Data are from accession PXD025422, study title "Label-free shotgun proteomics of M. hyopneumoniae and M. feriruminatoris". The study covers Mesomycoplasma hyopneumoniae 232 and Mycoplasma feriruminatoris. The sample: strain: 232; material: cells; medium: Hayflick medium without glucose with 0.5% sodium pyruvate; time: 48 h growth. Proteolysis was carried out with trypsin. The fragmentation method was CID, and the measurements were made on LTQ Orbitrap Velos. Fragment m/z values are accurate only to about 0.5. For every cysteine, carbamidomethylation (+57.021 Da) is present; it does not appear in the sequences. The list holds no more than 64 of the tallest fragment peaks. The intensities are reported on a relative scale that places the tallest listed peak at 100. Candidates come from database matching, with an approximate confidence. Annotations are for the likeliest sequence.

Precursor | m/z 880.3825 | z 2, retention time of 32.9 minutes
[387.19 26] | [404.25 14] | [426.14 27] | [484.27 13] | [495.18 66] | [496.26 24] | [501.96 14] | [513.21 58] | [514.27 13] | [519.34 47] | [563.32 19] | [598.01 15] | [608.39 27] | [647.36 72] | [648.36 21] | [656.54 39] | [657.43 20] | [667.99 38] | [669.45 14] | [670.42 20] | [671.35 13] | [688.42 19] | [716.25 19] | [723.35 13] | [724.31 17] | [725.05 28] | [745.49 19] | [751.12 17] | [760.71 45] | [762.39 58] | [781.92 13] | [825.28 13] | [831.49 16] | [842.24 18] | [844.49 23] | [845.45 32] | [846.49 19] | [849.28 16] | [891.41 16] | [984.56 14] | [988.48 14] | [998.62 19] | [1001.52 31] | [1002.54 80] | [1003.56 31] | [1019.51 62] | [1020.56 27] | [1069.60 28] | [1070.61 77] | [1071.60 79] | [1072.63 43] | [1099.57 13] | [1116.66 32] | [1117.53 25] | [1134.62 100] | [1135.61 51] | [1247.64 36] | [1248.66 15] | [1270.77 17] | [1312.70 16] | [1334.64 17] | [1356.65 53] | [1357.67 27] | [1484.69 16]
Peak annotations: 404.25 -> y3, 519.34 -> y4, 647.36 -> y5, 762.39 -> y6, 891.41 -> y7, 1019.51 -> y8, 1134.62 -> y9, 1247.64 -> y10, 1334.64 -> y11, 667.99 -> y11(2+), 725.05 -> y12(2+), 760.71 -> y13(2+), 426.14 -> b4, 513.21 -> b5, 1356.65 -> b12, 1484.69 -> b13, 387.19 -> y3-NH3, 495.18 -> b5-H2O, 608.39 -> b6-H2O, 723.35 -> b7-H2O, 724.31 -> b7-NH3, 514.27 -> b5 iso1, 648.36 -> y5 iso1, 1020.56 -> y8 iso1, 1135.61 -> y9 iso1, 1248.66 -> y10 iso1, 1357.67 -> b12 iso1
Peptide: [-17.0265]-QEANSLDQEDKDQEK - 99%
Modifications: cyclisation to pyroglutamate on the N-terminus; Chemical formula: C70H110N20O33; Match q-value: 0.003; Organism: Mesomycoplasma hyopneumoniae; Measured neutral mass: 1758.750 Da